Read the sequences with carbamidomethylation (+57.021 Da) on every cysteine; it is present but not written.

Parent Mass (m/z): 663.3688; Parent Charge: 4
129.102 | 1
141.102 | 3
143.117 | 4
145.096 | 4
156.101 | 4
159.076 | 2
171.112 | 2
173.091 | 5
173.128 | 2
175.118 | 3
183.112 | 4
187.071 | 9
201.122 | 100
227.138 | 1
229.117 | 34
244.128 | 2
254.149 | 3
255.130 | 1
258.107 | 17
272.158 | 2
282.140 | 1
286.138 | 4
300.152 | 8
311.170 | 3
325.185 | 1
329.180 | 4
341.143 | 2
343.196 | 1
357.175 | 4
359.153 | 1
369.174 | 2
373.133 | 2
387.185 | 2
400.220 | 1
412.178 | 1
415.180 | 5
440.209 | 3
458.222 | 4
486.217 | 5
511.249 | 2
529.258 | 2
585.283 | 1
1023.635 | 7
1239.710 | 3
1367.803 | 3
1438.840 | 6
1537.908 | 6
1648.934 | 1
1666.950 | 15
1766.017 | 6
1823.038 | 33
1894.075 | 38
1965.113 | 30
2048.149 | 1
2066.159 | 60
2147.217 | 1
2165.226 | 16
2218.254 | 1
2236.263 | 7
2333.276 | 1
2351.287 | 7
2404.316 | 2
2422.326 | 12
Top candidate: DIADAVTAAGVEVAKSEVRLPNGVLR [firm]
Modified residues: none
Error: +0.4 ppm
Backbone bonds with an ion: 16 of 25
Source protein: Large ribosomal subunit protein bL9 (rplI, P0A7R3)
Precursor neutral mass: 2649.446 Da
Order taken from the database: D1-I2, S16-E17, V18-L25
What each peak is: 143.117 -> internal-AV-CO, 145.096 -> internal-TA-CO, 159.076 -> internal-AD-CO, 171.112 -> internal-AV, 173.091 -> internal-TA, 175.118 -> y1+, 187.071 -> internal-AD, 201.122 -> a2+, 229.117 -> b2+, 244.128 -> internal-TAA, 258.107 -> internal-ADA, 272.158 -> a3+, 282.140 -> b3-H2O+, 286.138 -> internal-DAV, 300.152 -> b3+, 325.185 -> internal-LPN, 343.196 -> internal-AVTA, 357.175 -> internal-ADAV, 387.185 -> a4+, 415.180 -> b4+, 458.222 -> a5+, 486.217 -> b5+, 585.283 -> b6+, 1023.635 -> y9+, 1239.710 -> y11+, 1367.803 -> y12+, 1438.840 -> y13+, 1537.908 -> y14+, 1648.934 -> y15-H2O+, 1666.950 -> y15+, 1766.017 -> y16+, 1823.038 -> y17+, 1894.075 -> y18+, 1965.113 -> y19+, 2048.149 -> y20-H2O+, 2066.159 -> y20+, 2147.217 -> y21-H2O+, 2165.226 -> y21+, 2218.254 -> y22-H2O+, 2236.263 -> y22+, 2333.276 -> y23-H2O+, 2351.287 -> y23+, 2404.316 -> y24-H2O+, 2422.326 -> y24+

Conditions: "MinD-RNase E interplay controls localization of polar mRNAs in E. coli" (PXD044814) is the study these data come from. Sample species: Escherichia coli. The sample: strain: chi1488 (minicell-producing); material: minicells (cell poles); extract: anti-GFP pull-down of MS2-GFP-bound RNA, on-bead tryptic digest. enzyme=trypsin. Data acquired on Q Exactive Plus. Peaks come from MaxQuant's processed lists, in which most multiply charged fragments are given as 1+.